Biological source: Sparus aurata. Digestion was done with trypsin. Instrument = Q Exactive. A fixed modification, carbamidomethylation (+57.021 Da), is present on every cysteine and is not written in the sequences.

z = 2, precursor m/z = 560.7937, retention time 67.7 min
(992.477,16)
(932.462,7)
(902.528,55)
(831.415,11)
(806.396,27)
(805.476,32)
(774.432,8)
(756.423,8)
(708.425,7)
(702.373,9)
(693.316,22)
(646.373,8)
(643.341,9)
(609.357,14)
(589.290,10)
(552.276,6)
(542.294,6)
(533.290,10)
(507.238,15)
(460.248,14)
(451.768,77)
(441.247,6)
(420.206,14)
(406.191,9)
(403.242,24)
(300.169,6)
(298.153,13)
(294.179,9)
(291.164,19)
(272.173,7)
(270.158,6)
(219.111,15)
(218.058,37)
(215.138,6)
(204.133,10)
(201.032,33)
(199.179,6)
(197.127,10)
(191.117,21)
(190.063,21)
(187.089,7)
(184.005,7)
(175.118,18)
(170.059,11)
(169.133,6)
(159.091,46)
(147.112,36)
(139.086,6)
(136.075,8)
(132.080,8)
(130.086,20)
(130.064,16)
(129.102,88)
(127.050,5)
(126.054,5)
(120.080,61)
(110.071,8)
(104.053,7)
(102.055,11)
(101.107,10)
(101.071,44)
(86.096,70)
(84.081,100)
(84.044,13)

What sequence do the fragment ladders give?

The precursor at m/z 560.7937, charge 2+, has a neutral mass of 1119.573 Da.

We read the y series from the C-terminus, starting from water plus a proton (19.018):
y1 147.112: +128.094 = K
y3 291.164: +144.052 = a gap consistent with G + S
y4 406.191: +115.027 = D
y5 507.238: +101.047 = T
y6 693.316: +186.078 = W
y7 806.396: +113.080 = L/I
y8 992.477: +186.081 = W
How far from the last y ion to MH+? 128.10 = K

Reading, N- to C-terminus: KWLWTD<144.052>K (unresolved stretches are given as masses). Any L could be I.

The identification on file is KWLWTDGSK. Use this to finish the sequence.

GS weighs 144.053, for the gap of 144.052.
Calculated mass 1119.571 Da; observed 1119.573 Da.

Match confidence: firm, 99%
Assignments: 147.11 = y1, 291.16 = y3, 406.19 = y4, 507.24 = y5, 693.32 = y6, 806.40 = y7, 992.48 = y8, 129.10 = y1-H2O, 130.09 = y1-NH3, 298.15 = b2-NH3, 101.11 = a1, 552.28 = precursor-NH3++, 84.08 = Imm-K-NH3, 86.10 = Imm-L/I, 159.09 = Imm-W